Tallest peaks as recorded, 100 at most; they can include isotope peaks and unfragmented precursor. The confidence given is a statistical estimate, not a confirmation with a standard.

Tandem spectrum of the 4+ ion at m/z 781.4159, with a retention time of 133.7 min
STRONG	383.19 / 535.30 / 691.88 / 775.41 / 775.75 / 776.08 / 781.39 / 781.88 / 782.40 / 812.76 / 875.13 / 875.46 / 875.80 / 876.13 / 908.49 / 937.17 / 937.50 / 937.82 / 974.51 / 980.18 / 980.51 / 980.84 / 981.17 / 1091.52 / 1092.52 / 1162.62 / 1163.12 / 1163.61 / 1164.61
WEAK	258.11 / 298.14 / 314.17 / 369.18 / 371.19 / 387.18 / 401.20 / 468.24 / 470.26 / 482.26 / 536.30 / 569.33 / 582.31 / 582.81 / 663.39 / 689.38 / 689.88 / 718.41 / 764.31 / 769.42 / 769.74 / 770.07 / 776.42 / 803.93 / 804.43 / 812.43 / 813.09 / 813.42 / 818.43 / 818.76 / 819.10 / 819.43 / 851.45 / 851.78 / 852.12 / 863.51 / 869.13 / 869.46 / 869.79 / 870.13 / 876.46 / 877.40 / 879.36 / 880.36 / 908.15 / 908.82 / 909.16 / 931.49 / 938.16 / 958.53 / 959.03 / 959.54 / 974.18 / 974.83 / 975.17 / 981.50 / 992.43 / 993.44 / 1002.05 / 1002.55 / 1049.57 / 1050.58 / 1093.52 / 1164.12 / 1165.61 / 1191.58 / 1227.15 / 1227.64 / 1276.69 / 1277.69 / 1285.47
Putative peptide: AIESVAVEPSHSPVITQTINGETVKPGPHK
Match confidence: near certain
Precursor mass error: -2.0 ppm
Cleavages seen: 17 of 29
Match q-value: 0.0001
Observed mass: 3121.634 Da
Stretches of unproven order: A1-I2, P9-H11, P13-I15, T16-Q17, G21-E22, T23-V24, P26-K30
Assigned peaks:
mz,ion
535.30,y5
663.39,y6
863.51,y8
1049.57,y10
582.31,y11^2+
1276.69,y12
689.38,y13^2+
803.93,y15^2+
958.53,y18^2+
1002.05,y19^2+
1162.62,y22^2+
775.41,y22^3+
1227.15,y23^2+
818.43,y23^3+
851.45,y24^3+
875.13,y25^3+
908.15,y26^3+
937.17,y27^3+
980.18,y28^3+
314.17,b3
401.20,b4
383.19,b4-H2O
482.26,b5-H2O
387.18,internal ESVA
536.30,y5 isotope
582.81,y11^2+ isotope
689.88,y13^2+ isotope
775.75,y22^3+ isotope
776.08,y22^3+ 2nd isotope
776.42,y22^3+ 3rd isotope
804.43,y15^2+ isotope
818.76,y23^3+ isotope
819.10,y23^3+ 2nd isotope
819.43,y23^3+ 3rd isotope
851.78,y24^3+ isotope
852.12,y24^3+ 2nd isotope
875.46,y25^3+ isotope
875.80,y25^3+ 2nd isotope
876.13,y25^3+ 3rd isotope
908.49,y26^3+ isotope
908.82,y26^3+ 2nd isotope
909.16,y26^3+ 3rd isotope
937.50,y27^3+ isotope
937.82,y27^3+ 2nd isotope
938.16,y27^3+ 3rd isotope
959.03,y18^2+ isotope
959.54,y18^2+ 2nd isotope
980.51,y28^3+ isotope
980.84,y28^3+ 2nd isotope
981.17,y28^3+ 3rd isotope
1002.55,y19^2+ isotope
1050.58,y10 isotope
1163.12,y22^2+ isotope
1163.61,y22^2+ 2nd isotope
1164.12,y22^2+ 3rd isotope
1227.64,y23^2+ isotope
1277.69,y12 isotope

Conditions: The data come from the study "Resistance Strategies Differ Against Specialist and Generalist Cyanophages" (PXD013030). Recorded for this sample: organism: Synechococcus; treatment: cyanophage infection. Digestion enzyme: trypsin. Peptides were fragmented with HCD and the spectra were recorded on Q Exactive.